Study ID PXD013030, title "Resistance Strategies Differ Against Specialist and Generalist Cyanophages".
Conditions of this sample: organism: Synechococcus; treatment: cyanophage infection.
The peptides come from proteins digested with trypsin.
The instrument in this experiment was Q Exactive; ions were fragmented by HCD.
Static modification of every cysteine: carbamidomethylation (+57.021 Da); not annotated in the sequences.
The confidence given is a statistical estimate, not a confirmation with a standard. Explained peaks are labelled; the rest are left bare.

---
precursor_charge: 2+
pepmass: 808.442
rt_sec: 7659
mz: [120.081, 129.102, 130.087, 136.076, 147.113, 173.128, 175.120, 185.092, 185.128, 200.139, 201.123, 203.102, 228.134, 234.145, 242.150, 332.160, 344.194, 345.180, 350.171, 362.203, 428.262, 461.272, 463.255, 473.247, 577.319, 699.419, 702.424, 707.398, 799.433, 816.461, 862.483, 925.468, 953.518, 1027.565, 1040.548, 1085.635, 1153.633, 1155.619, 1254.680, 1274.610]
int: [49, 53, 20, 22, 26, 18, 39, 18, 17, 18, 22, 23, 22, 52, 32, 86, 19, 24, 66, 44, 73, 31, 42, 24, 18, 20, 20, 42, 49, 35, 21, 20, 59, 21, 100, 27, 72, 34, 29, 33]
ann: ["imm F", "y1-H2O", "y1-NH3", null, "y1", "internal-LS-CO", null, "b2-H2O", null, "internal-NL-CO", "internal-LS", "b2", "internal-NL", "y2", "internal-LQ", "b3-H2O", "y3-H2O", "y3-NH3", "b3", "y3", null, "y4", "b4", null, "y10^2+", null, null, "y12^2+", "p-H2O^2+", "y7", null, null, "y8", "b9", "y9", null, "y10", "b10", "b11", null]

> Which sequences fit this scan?
TTFILSHNLQVQSK, firm, 99%

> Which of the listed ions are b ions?
b2, b3, b4, b9, b10 and b11.

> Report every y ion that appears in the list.
y1, y2, y3, y4, y7, y8, y9, y10 and y12.

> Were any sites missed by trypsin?
No site was missed.